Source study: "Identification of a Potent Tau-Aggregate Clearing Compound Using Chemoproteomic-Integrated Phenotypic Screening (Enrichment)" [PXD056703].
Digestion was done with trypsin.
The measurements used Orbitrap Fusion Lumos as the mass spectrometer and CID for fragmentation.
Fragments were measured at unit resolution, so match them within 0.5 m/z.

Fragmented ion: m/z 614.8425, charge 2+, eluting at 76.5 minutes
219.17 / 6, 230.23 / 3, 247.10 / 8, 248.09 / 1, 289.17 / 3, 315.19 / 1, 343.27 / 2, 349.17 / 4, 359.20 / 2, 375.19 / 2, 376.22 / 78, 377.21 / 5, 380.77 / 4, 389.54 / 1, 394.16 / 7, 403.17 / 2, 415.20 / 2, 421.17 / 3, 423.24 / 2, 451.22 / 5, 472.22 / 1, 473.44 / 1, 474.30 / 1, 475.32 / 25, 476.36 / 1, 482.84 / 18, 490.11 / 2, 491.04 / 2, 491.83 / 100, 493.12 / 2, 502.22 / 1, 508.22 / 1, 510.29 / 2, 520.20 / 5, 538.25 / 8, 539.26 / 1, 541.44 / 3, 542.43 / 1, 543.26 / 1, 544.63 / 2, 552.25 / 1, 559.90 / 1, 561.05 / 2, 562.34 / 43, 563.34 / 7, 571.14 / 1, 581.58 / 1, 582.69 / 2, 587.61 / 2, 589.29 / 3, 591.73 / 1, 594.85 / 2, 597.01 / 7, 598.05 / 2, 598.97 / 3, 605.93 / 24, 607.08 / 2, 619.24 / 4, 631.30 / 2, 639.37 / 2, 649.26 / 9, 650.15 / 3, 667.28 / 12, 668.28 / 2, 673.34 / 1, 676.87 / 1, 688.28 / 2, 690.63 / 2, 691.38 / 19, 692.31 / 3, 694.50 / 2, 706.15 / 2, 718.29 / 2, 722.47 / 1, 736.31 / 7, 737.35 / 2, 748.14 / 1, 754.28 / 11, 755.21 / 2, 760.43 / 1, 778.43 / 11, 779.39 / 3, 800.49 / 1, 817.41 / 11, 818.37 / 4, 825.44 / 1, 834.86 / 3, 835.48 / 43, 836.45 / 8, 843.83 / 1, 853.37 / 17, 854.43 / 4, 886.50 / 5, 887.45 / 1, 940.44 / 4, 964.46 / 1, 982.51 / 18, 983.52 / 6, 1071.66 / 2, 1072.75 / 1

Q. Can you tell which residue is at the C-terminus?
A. K, lysine.

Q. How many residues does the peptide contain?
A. 9 residues long.

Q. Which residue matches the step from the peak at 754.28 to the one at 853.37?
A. The spacing of 99.09 matches valine (V), whose residue mass is 99.07.

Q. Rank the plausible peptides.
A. FVFGSESVK[+229.1629], near certain

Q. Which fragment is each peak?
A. a2 at 219.17, b2 at 247.10, y1 at 376.22, y1 13C at 377.21, b3 at 394.16, a4 at 423.24, b4 at 451.22, y2 at 475.32, y2 13C at 476.36, y7-H2O++ at 482.84, y7++ at 491.83, b5-H2O at 520.20, b5 at 538.25, b5 13C at 539.26, y8++ at 541.44, y3 at 562.34, y3 13C at 563.34, parent-H2O++ at 605.93, b6-H2O at 649.26, b6-H2O 13C at 650.15, b6 at 667.28, b6 13C at 668.28, y4 at 691.38, y4 13C at 692.31, b7-H2O at 736.31, b7-H2O 13C at 737.35, b7 at 754.28, b7 13C at 755.21, y5 at 778.43, y5 13C at 779.39, y6-H2O at 817.41, y6 at 835.48, y6 13C at 836.45, b8 at 853.37, b8 13C at 854.43, y7 at 982.51, y7 13C at 983.52